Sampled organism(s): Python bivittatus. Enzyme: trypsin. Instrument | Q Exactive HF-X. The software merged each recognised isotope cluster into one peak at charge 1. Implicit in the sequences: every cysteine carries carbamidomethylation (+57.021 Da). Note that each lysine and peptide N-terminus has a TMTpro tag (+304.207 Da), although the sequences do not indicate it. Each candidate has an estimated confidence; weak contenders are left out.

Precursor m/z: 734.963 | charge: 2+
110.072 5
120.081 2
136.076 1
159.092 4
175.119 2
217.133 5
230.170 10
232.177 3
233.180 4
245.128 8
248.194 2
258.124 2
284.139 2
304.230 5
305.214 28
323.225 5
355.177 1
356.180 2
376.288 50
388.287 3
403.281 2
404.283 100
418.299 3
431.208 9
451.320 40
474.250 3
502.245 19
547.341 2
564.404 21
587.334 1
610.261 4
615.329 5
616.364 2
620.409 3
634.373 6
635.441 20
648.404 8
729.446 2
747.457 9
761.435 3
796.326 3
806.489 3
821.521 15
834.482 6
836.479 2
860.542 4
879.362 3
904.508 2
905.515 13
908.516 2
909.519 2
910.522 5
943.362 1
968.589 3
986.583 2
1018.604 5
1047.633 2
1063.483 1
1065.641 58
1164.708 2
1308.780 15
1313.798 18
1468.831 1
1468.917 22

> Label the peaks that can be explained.
imm. F 120.081
imm. W 159.092
int. PF-CO 217.133
int. PF 245.128
int. WA 258.124
intact tag 305.214
a1+ 376.288
b1+ 404.283
int. PFW 431.208
y1+ 451.320
int. PFWA 502.245
y2+ 564.404
int. PFWAI 615.329
a3+ 620.409
y3+ 635.441
b3+ 648.404
a4+ 806.489
y4+ 821.521
b4+ 834.482
b5+ 905.515
y5+ 968.589
b6+ 1018.604
y6+ 1065.641
p+ 1468.917

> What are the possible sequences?
VPFWAIK
Assignment confidence: 0.99

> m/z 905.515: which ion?
m/z 905.515 is labelled b5+, which refers to the first 5 residues (VPFWA), charge 1+.

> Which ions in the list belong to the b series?
b1, b3, b4, b5 and b6.

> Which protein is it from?
Cathepsin F-like (LOC103067718, A0A9F2WFH0), residues 154 to 160.